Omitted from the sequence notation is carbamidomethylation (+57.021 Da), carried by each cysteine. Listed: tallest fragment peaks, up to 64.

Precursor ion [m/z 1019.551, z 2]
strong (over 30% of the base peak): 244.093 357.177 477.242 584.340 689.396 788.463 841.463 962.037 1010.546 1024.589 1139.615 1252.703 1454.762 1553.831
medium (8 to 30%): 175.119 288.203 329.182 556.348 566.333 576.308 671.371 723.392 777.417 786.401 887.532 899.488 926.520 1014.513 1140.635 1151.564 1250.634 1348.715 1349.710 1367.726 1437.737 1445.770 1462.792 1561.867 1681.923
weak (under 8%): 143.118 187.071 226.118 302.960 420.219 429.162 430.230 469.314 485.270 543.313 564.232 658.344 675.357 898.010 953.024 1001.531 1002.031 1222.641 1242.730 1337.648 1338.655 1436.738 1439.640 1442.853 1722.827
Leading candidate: DAGIKVSDIDHVVLVGGSTR
Probability: 99%
Modified residues: none; Elemental formula: C87H148N26O30; Monoisotopic mass: 2037.0855 Da; Intensity explained: 92%; Bonds covered: 17 of 19; Source protein: Chaperone protein DnaK (dnaK, Q0RBC4); Species: Frankia alni; Measured neutral mass: 2037.087 Da
Ions assigned:
175.12 y1
187.07 b2
244.09 b3
329.18 a4
357.18 b4
420.22 y4
430.23 internal KVSD
477.24 y5
485.27 b5
556.35 a6
566.33 b6-H2O
576.31 y6
584.34 b6
671.37 b7
675.36 b13++
689.40 y7
723.39 b14-NH3++
777.42 y15++
786.40 b8
788.46 y8
841.46 y16++
887.53 y9
898.01 y17++
899.49 b9
926.52 y18++
953.02 y19-H2O++
962.04 y19++
1010.55 precursor-H2O++
1014.51 b10
1024.59 y10
1139.62 y11
1151.56 b11
1222.64 a12
1250.63 b12
1252.70 y12
1349.71 b13
1367.73 y13
1436.74 y14-H2O
1437.74 y14-NH3
1445.77 b14-NH3
1454.76 y14
1462.79 b14
1553.83 y15
1561.87 b15
1681.92 y16

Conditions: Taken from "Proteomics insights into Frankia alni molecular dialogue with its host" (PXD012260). Organism of origin: Frankia alni ACN14a. Sample details: strain: ACN14a. The proteins were cleaved with trypsin. Source instrument: Q Exactive.